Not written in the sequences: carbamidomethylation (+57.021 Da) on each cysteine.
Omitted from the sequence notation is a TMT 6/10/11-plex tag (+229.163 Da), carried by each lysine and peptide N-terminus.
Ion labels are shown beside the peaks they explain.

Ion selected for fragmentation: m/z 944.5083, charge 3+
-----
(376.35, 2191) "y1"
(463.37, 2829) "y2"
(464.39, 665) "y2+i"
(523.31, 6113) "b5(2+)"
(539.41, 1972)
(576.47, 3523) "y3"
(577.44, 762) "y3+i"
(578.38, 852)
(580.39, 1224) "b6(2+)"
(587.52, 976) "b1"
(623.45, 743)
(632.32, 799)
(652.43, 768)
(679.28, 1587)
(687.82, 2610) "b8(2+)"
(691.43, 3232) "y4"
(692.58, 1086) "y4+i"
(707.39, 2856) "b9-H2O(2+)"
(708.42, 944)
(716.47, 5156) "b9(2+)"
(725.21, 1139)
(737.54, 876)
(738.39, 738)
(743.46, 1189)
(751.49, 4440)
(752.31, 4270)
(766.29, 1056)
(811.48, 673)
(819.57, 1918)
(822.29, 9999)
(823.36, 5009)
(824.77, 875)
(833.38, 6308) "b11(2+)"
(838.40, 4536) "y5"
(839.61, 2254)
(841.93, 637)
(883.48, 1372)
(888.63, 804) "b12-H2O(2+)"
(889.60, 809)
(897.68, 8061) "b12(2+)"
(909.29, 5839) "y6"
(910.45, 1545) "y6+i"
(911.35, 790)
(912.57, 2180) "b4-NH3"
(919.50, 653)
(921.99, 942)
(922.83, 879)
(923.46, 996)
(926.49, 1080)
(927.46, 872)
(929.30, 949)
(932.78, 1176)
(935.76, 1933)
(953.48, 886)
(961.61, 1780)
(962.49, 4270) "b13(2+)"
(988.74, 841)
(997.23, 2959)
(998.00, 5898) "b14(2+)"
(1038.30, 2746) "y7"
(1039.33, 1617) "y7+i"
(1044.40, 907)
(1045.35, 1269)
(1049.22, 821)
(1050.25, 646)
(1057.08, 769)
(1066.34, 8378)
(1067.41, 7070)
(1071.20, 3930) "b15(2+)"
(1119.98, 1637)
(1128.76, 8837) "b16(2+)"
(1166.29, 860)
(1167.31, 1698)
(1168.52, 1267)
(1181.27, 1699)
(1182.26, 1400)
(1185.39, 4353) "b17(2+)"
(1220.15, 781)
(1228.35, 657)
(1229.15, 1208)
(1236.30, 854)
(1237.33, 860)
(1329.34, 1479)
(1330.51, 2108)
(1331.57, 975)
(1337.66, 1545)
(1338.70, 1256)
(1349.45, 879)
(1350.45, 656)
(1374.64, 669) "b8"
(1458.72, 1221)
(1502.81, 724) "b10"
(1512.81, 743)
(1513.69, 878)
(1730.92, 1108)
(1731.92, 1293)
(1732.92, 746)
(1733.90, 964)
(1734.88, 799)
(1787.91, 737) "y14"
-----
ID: KQTIDN(deam)SQGAYQEAFDISK (leaning, 75%) / KQ(deam)TIDNSQGAYQEAFDISK (doubtful, 15%)
The peaks do not settle the modification site.
Organism: Homo sapiens
Precursor neutral mass: 2830.503 Da

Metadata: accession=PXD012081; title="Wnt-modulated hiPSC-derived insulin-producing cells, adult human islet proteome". The material is from Homo sapiens. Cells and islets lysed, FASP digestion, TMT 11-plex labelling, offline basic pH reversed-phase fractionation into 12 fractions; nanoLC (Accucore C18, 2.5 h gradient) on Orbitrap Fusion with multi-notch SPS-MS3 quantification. Experimental condition: run type: fraction series; material: hiPSC-derived pancreatic endocrine cells and adult pancreatic islets (mixed in TMT pool); extract: basic pH reversed-phase peptide fraction. Enzyme used for proteolysis: trypsin. Fragmentation by CID; spectra measured on Orbitrap Fusion. Fragment m/z values are accurate only to about 0.5.